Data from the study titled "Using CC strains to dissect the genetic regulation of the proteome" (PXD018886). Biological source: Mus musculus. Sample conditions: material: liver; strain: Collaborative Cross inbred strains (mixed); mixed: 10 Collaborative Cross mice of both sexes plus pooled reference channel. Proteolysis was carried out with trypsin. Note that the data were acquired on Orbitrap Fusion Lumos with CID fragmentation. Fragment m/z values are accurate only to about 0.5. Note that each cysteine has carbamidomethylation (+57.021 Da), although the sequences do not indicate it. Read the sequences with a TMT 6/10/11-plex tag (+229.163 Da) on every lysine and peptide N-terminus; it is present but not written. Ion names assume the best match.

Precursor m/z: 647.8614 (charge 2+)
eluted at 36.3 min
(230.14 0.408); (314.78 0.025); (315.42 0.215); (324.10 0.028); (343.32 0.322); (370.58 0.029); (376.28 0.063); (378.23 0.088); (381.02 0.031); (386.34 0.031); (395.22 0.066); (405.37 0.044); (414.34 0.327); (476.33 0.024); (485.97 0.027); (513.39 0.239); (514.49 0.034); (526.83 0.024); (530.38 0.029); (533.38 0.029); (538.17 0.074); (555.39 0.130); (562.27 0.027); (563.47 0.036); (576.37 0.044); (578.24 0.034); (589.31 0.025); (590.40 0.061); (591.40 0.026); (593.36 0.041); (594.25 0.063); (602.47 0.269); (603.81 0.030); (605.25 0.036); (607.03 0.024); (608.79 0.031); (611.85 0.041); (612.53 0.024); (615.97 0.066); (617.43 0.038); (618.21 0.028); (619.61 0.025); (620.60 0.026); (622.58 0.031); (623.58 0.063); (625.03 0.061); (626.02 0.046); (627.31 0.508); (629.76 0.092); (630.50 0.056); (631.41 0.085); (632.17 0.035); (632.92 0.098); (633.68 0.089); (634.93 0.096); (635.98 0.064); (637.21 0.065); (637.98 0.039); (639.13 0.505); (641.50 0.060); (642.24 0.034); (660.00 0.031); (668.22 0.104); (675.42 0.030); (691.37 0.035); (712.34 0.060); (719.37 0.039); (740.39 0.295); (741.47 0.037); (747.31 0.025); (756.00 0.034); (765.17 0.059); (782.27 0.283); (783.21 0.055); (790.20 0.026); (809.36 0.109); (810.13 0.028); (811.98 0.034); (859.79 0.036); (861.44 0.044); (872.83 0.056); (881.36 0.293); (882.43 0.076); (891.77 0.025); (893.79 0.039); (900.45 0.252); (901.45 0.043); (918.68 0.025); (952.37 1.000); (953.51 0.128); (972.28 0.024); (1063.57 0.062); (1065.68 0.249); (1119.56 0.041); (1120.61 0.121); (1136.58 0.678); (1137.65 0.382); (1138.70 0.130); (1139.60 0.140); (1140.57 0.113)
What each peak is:
mz,ion
952.37,y8
627.31,b4
639.13,prec-18^2
414.34,b2
343.32,b1
740.39,b5
881.36,y7
782.27,y6
900.45,b6
513.39,b3
953.51,y8 isotope
1120.61,b8
668.22,y5
538.17,y4-17
395.22,y3
1063.57,b7
783.21,y6 isotope
901.45,b6 isotope
741.47,b5 isotope
514.49,b3 isotope
Likeliest peptide: IAVNICYGR
Confidence: 0.99
Modified residues: only the fixed ones
Calculated mass: 1293.7066 Da
Intensity explained: 45%
Bond coverage: 8 of 8
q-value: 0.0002
From protein: Beta-ureidopropionase (Upb1, Q8VC97)
Location: 228-236
Order not fixed by the main ion series: none